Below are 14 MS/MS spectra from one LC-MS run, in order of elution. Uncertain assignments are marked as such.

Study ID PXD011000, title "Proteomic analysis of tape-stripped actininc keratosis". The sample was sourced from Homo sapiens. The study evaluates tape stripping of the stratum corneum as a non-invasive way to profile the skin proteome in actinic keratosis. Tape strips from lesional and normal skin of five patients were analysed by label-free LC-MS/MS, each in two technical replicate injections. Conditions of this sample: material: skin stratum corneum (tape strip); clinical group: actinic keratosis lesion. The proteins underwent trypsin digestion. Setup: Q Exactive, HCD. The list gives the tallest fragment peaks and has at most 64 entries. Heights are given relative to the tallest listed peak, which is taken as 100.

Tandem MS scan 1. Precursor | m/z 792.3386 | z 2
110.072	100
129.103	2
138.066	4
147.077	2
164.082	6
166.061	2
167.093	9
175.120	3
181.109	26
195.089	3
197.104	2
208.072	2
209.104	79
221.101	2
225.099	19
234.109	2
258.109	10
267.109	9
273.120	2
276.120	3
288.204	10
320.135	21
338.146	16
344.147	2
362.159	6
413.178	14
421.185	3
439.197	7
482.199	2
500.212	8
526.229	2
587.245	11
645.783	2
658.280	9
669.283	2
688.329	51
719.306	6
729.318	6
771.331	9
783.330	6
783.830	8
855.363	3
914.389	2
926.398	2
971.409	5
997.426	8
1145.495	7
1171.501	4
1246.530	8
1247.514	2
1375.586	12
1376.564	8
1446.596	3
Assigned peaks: 110.072 = immonium H, 147.077 = y1, 181.109 = a2, 197.104 = SH-CO internal, 209.104 = b2, 225.099 = SH internal, 258.109 = y2-H2O, 267.109 = HE internal, 276.120 = y2, 320.135 = b3-H2O, 338.146 = b3, 413.178 = y3, 421.185 = b4-H2O, 439.197 = b4, 482.199 = y4-H2O, 500.212 = y4, 526.229 = b5, 587.245 = y5, 645.783 = b14-H2O(2+), 658.280 = y6, 719.306 = b15(2+), 729.318 = y7, 783.330 = p-H2O(2+), 783.830 = p-NH3(2+), 855.363 = b9, 914.389 = y9, 926.398 = b10, 971.409 = y10, 997.426 = b11, 1145.495 = y12, 1171.501 = b13, 1246.530 = y13, 1375.586 = y14, 1446.596 = y15
Best match: HAETSSGGQAASSHEQ
Probability: 0.99
Modifications: none
Mass error: +1.2 ppm
Source protein: Filaggrin (FLG, P20930)
Species: Homo sapiens
Stretches of unproven order: G8-Q9

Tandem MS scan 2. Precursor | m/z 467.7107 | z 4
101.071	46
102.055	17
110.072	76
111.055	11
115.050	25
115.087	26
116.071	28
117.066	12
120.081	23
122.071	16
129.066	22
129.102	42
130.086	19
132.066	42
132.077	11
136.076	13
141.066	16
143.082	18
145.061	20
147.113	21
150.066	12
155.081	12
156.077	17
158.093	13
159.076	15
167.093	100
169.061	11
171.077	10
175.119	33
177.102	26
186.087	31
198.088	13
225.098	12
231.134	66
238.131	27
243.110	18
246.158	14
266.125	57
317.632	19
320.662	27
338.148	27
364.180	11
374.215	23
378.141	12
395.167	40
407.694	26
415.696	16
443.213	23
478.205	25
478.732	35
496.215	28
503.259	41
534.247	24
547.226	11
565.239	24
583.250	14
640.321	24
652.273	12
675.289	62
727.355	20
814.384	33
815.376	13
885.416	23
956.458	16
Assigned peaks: 101.071 = immonium Q, 102.055 = immonium E, 110.072 = immonium H, 115.050 = GG internal, 115.087 = AA-CO internal, 117.066 = SG-CO internal, 141.066 = AS-H2O internal, 143.082 = AA internal, 145.061 = SG internal, 158.093 = y1-NH3, 159.076 = AS internal, 167.093 = a1, 175.119 = y1, 186.087 = GQ internal, 198.088 = b3(2+), 225.098 = SH internal, 238.131 = a2, 243.110 = GGQ internal, 246.158 = y2, 266.125 = b2, 320.662 = y5(2+), 364.180 = y6(2+), 374.215 = y3, 395.167 = b3, 407.694 = y7(2+), 443.213 = y8(2+), 478.205 = b4-H2O, 478.732 = y9(2+), 496.215 = b4, 503.259 = y4, 534.247 = y10-NH3(2+), 565.239 = b17(3+), 583.250 = b5, 640.321 = y5, 652.273 = b6-H2O, 727.355 = y6, 814.384 = y7, 885.416 = y8, 956.458 = y9
Best match: (cam)-HAETSSGGQAASSHEQAR
Probability: 0.30
Close rivals: H(cam)AETSSGGQAASSHEQAR (0.10)

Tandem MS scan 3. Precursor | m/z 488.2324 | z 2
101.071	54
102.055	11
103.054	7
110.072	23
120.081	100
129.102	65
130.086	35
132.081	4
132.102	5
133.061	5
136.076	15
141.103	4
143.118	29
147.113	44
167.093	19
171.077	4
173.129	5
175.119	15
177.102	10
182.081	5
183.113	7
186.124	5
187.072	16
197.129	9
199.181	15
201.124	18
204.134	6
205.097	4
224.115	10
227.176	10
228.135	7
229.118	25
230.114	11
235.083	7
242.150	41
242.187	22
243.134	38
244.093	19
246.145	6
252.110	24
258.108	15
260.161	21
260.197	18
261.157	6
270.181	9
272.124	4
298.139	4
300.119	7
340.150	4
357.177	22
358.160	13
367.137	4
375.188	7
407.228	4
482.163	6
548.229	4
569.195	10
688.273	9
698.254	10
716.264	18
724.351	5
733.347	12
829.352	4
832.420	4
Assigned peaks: 110.072 = immonium H, 120.081 = immonium F, 129.102 = y1-H2O, 130.086 = y1-NH3, 147.113 = y1, 224.115 = a2, 242.187 = y2-H2O, 252.110 = b2, 260.197 = y2, 367.137 = b3, 482.163 = b4, 569.195 = b5, 688.273 = a6, 698.254 = b6-H2O, 716.264 = b6, 724.351 = y6, 829.352 = b7
Best match: (cam)-GHDDSFLK
Probability: 0.40
Close rivals: GH(cam)DDSFLK (0.35)

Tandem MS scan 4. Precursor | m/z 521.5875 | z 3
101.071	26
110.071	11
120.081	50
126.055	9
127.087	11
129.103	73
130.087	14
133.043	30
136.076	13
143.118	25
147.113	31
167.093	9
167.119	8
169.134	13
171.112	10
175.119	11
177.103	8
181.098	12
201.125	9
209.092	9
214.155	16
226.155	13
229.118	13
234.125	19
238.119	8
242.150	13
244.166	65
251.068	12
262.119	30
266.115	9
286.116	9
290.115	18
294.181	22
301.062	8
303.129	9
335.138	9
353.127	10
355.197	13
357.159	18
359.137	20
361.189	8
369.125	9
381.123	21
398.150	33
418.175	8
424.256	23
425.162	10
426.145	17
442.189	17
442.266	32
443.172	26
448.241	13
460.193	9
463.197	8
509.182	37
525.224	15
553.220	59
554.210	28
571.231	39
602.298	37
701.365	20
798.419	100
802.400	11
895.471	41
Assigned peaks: 101.071 = immonium Q, 129.103 = y1-H2O, 130.087 = y1-NH3, 133.043 = immonium C(cam), 147.113 = y1, 226.155 = y2-H2O, 244.166 = y2, 266.115 = b2-NH3, 294.181 = PPV internal, 357.159 = PVC(cam) internal, 359.137 = C(cam)PT internal, 424.256 = y4-H2O, 425.162 = b3-H2O, 426.145 = b3-NH3, 442.266 = y4, 443.172 = b3, 448.241 = y8(2+), 553.220 = b4-H2O, 571.231 = b4, 602.298 = y5, 701.365 = y6, 798.419 = y7, 895.471 = y8
Best match: (cam)-QPC(cam)QPPPVC(cam)PTPK
Probability: 0.50

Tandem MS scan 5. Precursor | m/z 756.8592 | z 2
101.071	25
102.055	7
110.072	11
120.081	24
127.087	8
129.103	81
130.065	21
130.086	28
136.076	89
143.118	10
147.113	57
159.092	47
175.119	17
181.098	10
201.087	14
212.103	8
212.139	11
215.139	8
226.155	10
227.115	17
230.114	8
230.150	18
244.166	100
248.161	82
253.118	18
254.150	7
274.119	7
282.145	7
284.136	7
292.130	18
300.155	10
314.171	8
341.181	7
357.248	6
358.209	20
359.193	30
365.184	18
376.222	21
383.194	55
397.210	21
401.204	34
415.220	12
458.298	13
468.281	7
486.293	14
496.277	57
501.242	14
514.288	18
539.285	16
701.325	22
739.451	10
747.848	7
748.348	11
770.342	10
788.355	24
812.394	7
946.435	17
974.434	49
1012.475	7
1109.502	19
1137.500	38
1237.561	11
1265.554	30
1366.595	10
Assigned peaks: 101.071 = immonium Q, 102.055 = immonium E, 129.103 = y1-H2O, 130.086 = y1-NH3, 136.076 = immonium Y, 147.113 = y1, 159.092 = immonium W, 201.087 = AE internal, 212.103 = QT-H2O internal, 230.114 = QT internal, 230.150 = y2-H2O, 248.161 = y2, 274.119 = SW internal, 284.136 = b2-NH3, 292.130 = YQ internal, 358.209 = y3-H2O, 359.193 = y3-NH3, 376.222 = y3, 501.242 = b4, 539.285 = y4, 701.325 = b6, 747.848 = p-H2O(2+), 748.348 = p-NH3(2+), 770.342 = b7-H2O, 788.355 = b7, 812.394 = y6, 946.435 = a8, 974.434 = b8, 1012.475 = y8, 1109.502 = a9, 1137.500 = b9, 1237.561 = a10, 1265.554 = b10, 1366.595 = b11
Best match: (cam)-SRAEAESWYQTK
Probability: 0.50
Close rivals: SRAE(cam)AESWYQTK (0.15)

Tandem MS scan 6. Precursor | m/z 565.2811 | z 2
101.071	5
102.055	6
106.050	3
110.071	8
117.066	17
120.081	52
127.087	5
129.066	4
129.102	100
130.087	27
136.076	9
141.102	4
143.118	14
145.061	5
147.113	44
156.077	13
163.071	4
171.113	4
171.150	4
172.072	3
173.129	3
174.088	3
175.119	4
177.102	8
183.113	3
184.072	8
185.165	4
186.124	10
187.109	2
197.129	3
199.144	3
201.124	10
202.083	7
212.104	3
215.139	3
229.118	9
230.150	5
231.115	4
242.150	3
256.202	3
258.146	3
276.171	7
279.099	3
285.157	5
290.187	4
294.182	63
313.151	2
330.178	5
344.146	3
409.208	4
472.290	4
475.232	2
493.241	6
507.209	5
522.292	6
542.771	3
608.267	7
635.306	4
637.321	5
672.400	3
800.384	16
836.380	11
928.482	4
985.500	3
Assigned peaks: 117.066 = a1, 120.081 = immonium F, 129.102 = y1-H2O, 130.087 = y1-NH3, 136.076 = immonium Y, 145.061 = b1, 147.113 = y1, 174.088 = a2, 184.072 = b2-H2O, 186.124 = GK internal, 201.124 = DL-CO internal, 202.083 = b2, 229.118 = DL internal, 276.171 = y2-H2O, 279.099 = YD internal, 294.182 = y2, 313.151 = b3-NH3, 330.178 = b3, 344.146 = DLD internal, 409.208 = y3, 475.232 = b4-H2O, 493.241 = b4, 507.209 = YDLD internal, 522.292 = y4, 608.267 = b5, 637.321 = y5, 800.384 = y6, 836.380 = b7, 928.482 = y7, 985.500 = y8
Best match: (cam)-SGKYDLDFK
Probability: 0.90
Modifications: carbamidomethylation on the N-terminus
Mass error: +2.2 ppm
Source protein: Alpha-enolase (ENO1, P06733)
Location: 254-262
Species: Homo sapiens
Stretches of unproven order: none

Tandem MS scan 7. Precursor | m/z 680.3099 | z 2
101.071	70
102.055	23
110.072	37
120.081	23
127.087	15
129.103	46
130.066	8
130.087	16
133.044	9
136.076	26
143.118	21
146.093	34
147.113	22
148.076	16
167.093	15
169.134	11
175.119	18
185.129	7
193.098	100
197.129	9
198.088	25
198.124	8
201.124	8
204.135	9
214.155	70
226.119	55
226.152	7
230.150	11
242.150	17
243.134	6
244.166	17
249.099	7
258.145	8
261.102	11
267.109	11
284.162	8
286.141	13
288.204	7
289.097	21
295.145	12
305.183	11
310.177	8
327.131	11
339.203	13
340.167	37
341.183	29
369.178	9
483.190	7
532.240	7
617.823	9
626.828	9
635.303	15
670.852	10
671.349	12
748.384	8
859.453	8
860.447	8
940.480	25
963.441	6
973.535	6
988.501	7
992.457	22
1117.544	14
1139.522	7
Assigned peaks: 101.071 = immonium Q, 102.055 = immonium E, 120.081 = immonium F, 129.103 = y1-H2O, 130.087 = y1-NH3, 136.076 = immonium Y, 147.113 = y1, 193.098 = a1, 204.135 = y2, 305.183 = y3, 340.167 = a2, 483.190 = b3, 635.303 = y6, 748.384 = y7, 992.457 = y9, 1139.522 = y10
Best match: (cam)-YFDEISQDTGK
Probability: 0.75

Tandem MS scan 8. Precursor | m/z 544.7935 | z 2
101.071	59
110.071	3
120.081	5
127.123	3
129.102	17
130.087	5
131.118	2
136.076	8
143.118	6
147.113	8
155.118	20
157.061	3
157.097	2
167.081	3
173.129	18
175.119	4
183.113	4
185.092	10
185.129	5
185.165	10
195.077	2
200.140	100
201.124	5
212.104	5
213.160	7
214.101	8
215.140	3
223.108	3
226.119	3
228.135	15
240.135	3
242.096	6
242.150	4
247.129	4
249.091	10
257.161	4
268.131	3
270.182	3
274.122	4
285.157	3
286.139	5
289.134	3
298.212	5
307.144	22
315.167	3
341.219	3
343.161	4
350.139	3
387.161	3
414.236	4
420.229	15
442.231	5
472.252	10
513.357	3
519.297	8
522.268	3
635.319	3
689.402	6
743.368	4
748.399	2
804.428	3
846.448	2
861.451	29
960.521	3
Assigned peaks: 101.071 = a1, 129.102 = y1-H2O, 130.087 = y1-NH3, 147.113 = y1, 157.097 = VG internal, 185.165 = IV-CO internal, 200.140 = a2, 213.160 = IV internal, 228.135 = b2, 257.161 = a3, 270.182 = GIV internal, 274.122 = LC(cam) internal, 285.157 = b3, 286.139 = DGI internal, 289.134 = y2-H2O, 307.144 = y2, 343.161 = GDGI internal, 420.229 = y3, 472.252 = y9-NH3(2+), 519.297 = y4, 689.402 = y6, 804.428 = y7, 861.451 = y8, 960.521 = y9
Best match: (cam)-AVGDGIVLC(cam)K
Probability: 0.85
Modifications: carbamidomethylation on the N-terminus and carbamidomethylation on C9
Mass error: +2.6 ppm
Stretches of unproven order: G5-I6

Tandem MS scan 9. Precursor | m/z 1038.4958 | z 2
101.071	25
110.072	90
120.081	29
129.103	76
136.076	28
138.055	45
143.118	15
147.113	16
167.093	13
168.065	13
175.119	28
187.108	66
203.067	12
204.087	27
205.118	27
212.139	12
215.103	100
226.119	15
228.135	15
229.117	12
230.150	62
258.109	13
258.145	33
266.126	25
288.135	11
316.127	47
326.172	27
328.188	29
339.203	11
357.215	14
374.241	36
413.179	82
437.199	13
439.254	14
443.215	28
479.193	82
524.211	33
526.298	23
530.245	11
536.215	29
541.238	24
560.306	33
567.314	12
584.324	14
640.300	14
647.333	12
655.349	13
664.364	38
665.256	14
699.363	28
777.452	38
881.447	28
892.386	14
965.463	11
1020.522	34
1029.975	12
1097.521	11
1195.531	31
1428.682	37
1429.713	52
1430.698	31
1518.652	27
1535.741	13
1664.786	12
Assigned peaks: 101.071 = immonium Q, 110.072 = immonium H, 120.081 = immonium F, 212.139 = b2-H2O, 230.150 = b2, 258.109 = y2-H2O, 413.179 = y3, 524.211 = y4-NH3, 541.238 = y4, 640.300 = y5, 881.447 = y8, 1029.975 = p-NH3(2+), 1097.521 = y10, 1195.531 = b10, 1518.652 = y13, 1535.741 = b14
Best match: KTQTVC(cam)NFTDGALVQHQE
Probability: 0.90
Modifications: carbamidomethylation on C6
Mass error: +1.4 ppm
Source protein: Fatty acid-binding protein 5 (FABP5, Q01469)
Location: 82-99
Species: Homo sapiens
Stretches of unproven order: K1-T2, Q3-V5, C6-F8, T9-D10, G11-L13, H16-E18

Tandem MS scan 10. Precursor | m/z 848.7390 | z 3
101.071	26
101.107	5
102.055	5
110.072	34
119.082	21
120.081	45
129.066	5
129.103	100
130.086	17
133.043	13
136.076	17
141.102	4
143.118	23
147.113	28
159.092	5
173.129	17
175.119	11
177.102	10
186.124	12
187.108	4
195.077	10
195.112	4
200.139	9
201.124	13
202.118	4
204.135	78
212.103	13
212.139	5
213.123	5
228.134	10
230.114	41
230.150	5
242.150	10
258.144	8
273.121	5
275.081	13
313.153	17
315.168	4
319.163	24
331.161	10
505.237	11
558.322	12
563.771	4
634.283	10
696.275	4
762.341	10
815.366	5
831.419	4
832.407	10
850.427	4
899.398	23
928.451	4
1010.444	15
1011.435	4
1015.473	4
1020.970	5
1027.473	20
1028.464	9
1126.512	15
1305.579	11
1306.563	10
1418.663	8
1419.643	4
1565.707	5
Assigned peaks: 101.071 = immonium Q, 101.107 = a1, 102.055 = immonium E, 110.072 = immonium H, 120.081 = immonium F, 129.066 = GA internal, 129.103 = y1-H2O, 130.086 = y1-NH3, 133.043 = immonium C(cam), 147.113 = y1, 159.092 = immonium W, 173.129 = TV-CO internal, 186.124 = y2-H2O, 187.108 = y2-NH3, 200.139 = VQ-CO internal, 201.124 = TV internal, 202.118 = TQ-CO internal, 204.135 = y2, 212.103 = TQ-H2O internal, 212.139 = b2-H2O, 213.123 = b2-NH3, 228.134 = VQ internal, 230.114 = TQ internal, 230.150 = b2, 242.150 = GAL internal, 275.081 = C(cam)N internal, 313.153 = TQT-H2O internal, 319.163 = y3, 331.161 = TQT internal, 505.237 = y4, 558.322 = b5, 563.771 = y9(2+), 634.283 = y5, 762.341 = y6, 815.366 = b7-NH3, 832.407 = b7, 899.398 = y7, 1010.444 = y8-NH3, 1027.473 = y8, 1126.512 = y9, 1305.579 = b12, 1418.663 = b13, 1565.707 = y14
Best match: KTQTVC(cam)NFTD(-h2o)GALVQHQEWDGK
Probability: 0.75
Close rivals: KTQTVC(cam)NFT(-h2o)DGALVQHQEWDGK (0.15)
Source protein: Fatty acid-binding protein 5 (FABP5, Q01469)
Location: 82-103
Species: Homo sapiens

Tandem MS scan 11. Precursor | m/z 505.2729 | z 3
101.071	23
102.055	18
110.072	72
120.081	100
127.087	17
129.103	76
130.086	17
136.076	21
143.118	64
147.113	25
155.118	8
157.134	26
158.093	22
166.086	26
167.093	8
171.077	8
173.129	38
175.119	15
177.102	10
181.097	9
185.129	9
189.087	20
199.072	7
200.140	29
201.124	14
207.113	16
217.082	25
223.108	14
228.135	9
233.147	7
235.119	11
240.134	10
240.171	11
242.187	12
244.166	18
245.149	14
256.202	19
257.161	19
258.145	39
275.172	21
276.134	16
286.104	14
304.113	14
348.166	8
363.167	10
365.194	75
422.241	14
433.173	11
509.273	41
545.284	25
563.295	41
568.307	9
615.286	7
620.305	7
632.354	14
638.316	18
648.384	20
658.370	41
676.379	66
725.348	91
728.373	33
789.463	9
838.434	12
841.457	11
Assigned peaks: 101.071 = immonium Q, 102.055 = immonium E, 110.072 = immonium H, 120.081 = immonium F, 129.103 = y1-H2O, 130.086 = y1-NH3, 147.113 = y1, 173.129 = IS-CO internal, 189.087 = SE-CO internal, 199.072 = SE-H2O internal, 200.140 = a2, 201.124 = IS internal, 217.082 = SE internal, 228.135 = b2, 235.119 = HP internal, 257.161 = y2-H2O, 258.145 = y2-NH3, 275.172 = y2, 276.134 = FQ internal, 286.104 = SES-H2O internal, 304.113 = SES internal, 363.167 = SFQ internal, 365.194 = b3, 422.241 = y3, 509.273 = y4, 545.284 = b5-H2O, 563.295 = b5, 620.305 = y5-H2O, 638.316 = y5, 648.384 = a6, 658.370 = b6-H2O, 676.379 = b6, 725.348 = y6, 789.463 = b7, 838.434 = y7
Best match: (cam)-GIHPTIISESFQK
Probability: 0.70

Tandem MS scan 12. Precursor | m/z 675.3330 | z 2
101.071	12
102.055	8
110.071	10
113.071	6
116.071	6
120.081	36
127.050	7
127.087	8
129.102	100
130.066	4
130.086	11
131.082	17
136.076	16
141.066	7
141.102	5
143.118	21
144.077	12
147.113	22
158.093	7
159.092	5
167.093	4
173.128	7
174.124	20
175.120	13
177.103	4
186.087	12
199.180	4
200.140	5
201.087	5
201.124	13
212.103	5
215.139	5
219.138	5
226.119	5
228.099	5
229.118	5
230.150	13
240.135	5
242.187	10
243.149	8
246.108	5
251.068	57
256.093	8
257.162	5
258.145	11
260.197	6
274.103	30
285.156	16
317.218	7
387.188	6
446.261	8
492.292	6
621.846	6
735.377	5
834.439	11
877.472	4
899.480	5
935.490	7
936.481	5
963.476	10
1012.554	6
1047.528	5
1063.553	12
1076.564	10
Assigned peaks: 101.071 = immonium Q, 102.055 = immonium E, 129.102 = y1-H2O, 130.086 = y1-NH3, 131.082 = a1, 147.113 = y1, 242.187 = y2-H2O, 246.108 = a2, 256.093 = b2-H2O, 260.197 = y2, 274.103 = b2, 317.218 = y3, 387.188 = b3, 446.261 = y4, 834.439 = y7, 899.480 = y8-CH4SO, 963.476 = y8, 1076.564 = y9
Best match: (cam)-TDLEM(ox)QIEGLK
Probability: 0.65
Close rivals: TD(cam)LEM(ox)QIEGLK (0.05)

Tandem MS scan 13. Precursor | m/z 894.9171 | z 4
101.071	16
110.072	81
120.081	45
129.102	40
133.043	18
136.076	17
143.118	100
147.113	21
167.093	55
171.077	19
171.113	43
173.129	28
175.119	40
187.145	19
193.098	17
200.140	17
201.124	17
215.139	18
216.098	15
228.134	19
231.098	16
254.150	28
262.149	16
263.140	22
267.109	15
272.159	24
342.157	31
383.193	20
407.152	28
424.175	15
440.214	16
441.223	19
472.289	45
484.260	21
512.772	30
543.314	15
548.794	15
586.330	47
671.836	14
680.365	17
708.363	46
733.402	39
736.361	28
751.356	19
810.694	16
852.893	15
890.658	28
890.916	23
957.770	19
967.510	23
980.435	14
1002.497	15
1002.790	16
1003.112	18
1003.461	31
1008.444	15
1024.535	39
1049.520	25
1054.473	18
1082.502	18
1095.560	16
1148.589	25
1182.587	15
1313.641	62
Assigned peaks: 110.072 = immonium H, 120.081 = immonium F, 133.043 = immonium C(cam), 143.118 = a2, 171.113 = b2, 173.129 = LS-CO internal, 175.119 = y1, 187.145 = LT-CO internal, 201.124 = LS internal, 215.139 = LT internal, 216.098 = NT internal, 228.134 = y4-NH3(2+), 231.098 = TE internal, 254.150 = b3-H2O, 262.149 = y2, 272.159 = b3, 342.157 = HGF internal, 383.193 = b8(2+), 440.214 = b5-H2O, 441.223 = GFHV internal, 472.289 = y4, 484.260 = y8(2+), 512.772 = y9(2+), 586.330 = y5, 671.836 = b12(2+), 708.363 = b7, 733.402 = y6, 736.361 = b13(2+), 890.658 = p-NH3(4+), 890.916 = p-NH3(4+) M+1, 967.510 = y8, 1002.790 = y27(3+), 1003.461 = b18(2+), 1024.535 = y9, 1049.520 = b10, 1095.560 = y10, 1148.589 = b11, 1182.587 = y11
Best match: GLTEGLHGFHVH(cam)EFGDNTAGC(cam)TSAGPHFNPLSR
Probability: 0.75

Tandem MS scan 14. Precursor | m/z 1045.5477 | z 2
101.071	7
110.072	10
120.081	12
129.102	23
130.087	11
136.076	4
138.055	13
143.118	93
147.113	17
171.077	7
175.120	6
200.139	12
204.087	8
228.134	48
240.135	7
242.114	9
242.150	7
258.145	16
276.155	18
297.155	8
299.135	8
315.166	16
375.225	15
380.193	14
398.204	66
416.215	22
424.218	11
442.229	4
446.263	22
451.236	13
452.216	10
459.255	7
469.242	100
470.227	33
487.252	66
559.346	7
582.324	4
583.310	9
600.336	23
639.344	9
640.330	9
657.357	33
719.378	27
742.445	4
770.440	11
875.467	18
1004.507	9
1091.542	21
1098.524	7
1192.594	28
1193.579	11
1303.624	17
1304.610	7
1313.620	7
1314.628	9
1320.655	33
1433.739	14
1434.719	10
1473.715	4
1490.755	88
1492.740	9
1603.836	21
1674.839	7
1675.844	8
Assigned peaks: 101.071 = immonium Q, 129.102 = y1-H2O, 130.087 = y1-NH3, 143.118 = a1, 147.113 = y1, 200.139 = a2, 228.134 = b2, 242.150 = IQ internal, 258.145 = y2-H2O, 276.155 = y2, 297.155 = b3-H2O, 315.166 = b3, 375.225 = y3, 398.204 = b4-H2O, 416.215 = b4, 446.263 = y4, 459.255 = a5, 469.242 = b5-H2O, 487.252 = b5, 559.346 = y5, 582.324 = b6-H2O, 600.336 = b6, 639.344 = b7-H2O, 657.357 = b7, 719.378 = y6, 742.445 = a8, 770.440 = b8, 875.467 = y8, 1004.507 = y9, 1091.542 = y10, 1192.594 = y11, 1303.624 = y12-NH3, 1320.655 = y12, 1433.739 = y13, 1490.755 = y14, 1603.836 = y15
Best match: (cam)-LGSTAIGIQTSEGVC(cam)LAVEK
Probability: 0.50